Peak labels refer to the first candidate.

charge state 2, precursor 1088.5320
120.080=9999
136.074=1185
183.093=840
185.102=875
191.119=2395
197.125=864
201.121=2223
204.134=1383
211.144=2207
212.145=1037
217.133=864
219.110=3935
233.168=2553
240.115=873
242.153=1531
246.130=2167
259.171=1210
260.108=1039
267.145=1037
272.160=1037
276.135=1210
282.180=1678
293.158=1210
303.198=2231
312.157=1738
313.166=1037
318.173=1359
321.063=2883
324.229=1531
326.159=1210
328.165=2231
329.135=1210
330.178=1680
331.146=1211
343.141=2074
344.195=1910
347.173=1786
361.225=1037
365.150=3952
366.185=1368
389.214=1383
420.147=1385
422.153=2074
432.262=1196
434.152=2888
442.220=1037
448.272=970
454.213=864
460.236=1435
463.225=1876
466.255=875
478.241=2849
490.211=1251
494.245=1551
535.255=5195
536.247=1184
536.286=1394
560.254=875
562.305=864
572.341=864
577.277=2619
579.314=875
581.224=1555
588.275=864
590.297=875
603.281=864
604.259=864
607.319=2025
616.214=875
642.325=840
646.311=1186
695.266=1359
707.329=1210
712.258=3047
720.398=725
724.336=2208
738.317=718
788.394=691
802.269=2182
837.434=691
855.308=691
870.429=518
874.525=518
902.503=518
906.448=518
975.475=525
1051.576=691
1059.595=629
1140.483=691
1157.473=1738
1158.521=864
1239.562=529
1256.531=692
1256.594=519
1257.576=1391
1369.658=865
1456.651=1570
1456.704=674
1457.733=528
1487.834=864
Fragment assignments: y2 204.134, y3 303.198, y4 463.225, y5 577.277, y6 724.336, y7 837.434, y9 1157.473, y10 1256.531, y11 1369.658, y12 1456.651, b2 219.110, b3 366.185, b5 536.286, b6 607.319, b7 720.398, y5-NH3 560.254, y6-NH3 707.329, y9-NH3 1140.483, b9-H2O 902.503, a2 191.119, internal AIS 272.160, internal FLGA 389.214, imm. F 120.080
Putative peptide: AFFLGAISIVC(cam)C(cam)LFNC(cam)VGK, 90%
Modifications: carbamidomethylation on C11, carbamidomethylation on C12 and carbamidomethylation on C16
Formula: C99H154N24O25S3
Monoisotopic mass: 2175.0679 Da
Backbone bonds with an ion: 14 of 18
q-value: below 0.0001
From protein: Uncharacterized protein (LOC108178086, A0A5F9C635)
Location: 120-138
Neutral mass: 2175.049 Da

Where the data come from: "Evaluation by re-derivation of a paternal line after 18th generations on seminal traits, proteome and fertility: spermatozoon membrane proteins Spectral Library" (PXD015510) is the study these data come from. The sample derives from Oryctolagus cuniculus cuniculus. Pooled sperm membrane protein extracts resolved by 1D SDS-PAGE, 5 gel slices in-gel trypsin digested; nanoLC C18 30-min gradient on TripleTOF 5600, data-dependent acquisition for SWATH spectral library. Experimental condition: strain: paternal line R; material: spermatozoa. Protease for the digest: trypsin. Spectra from TripleTOF 5600.